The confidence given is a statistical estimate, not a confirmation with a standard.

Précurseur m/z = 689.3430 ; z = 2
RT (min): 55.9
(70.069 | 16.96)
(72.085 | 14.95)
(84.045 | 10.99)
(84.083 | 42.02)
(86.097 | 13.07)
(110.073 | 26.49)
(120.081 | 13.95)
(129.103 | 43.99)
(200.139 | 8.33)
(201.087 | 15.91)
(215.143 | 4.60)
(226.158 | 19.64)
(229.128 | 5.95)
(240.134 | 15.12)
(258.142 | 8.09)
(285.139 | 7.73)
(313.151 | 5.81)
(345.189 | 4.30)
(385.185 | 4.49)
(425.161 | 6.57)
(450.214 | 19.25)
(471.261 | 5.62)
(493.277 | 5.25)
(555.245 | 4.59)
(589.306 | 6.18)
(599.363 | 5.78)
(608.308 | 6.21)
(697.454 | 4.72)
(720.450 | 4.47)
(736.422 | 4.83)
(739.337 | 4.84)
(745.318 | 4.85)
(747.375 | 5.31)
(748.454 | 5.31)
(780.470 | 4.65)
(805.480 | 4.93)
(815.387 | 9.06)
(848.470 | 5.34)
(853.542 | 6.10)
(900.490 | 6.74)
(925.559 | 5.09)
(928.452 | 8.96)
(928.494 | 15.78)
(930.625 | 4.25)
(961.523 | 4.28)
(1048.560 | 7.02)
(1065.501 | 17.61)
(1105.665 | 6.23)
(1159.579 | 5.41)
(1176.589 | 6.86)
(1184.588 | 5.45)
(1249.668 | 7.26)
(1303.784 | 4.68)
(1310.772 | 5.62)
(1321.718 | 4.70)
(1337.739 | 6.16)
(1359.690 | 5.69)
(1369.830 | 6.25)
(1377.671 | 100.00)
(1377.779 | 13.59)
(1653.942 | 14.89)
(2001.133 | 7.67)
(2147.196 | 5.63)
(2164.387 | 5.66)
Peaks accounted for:
- y2, 313.151
- y3, 450.214
- y8, 1048.560
- y9(2+), 589.306
- b2, 201.087
- b7, 815.387
- b8, 928.452
- b9, 1065.501
- y9-18, 1159.579
- b5-18, 555.245
- parent, 1377.671
- internal ELLH, 493.277
- E-18 immonium, 84.045
- L/I immonium, 86.097
- H immonium, 110.073
- F immonium, 120.081
Leading candidate: AEEKDELLHFF
Match probability: 99%
PTMs: none; Elemental formula: C64H92N14O20; Cleavages seen: 5 of 10; Residues the ladder does not order: A1-E2, K4-L7

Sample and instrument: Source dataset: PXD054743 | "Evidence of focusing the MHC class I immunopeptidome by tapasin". This one is from Homo sapiens. Sample details: strain: LCL 721.220; material: B-lymphoblast cell line; genotype: HLA-B*44:02 with tapasin; extract: MHC class I immunoaffinity purified peptides, acid eluted; fraction: 5. Keep in mind that nobody digested this sample with a protease before measuring it. Measured on TripleTOF 5600.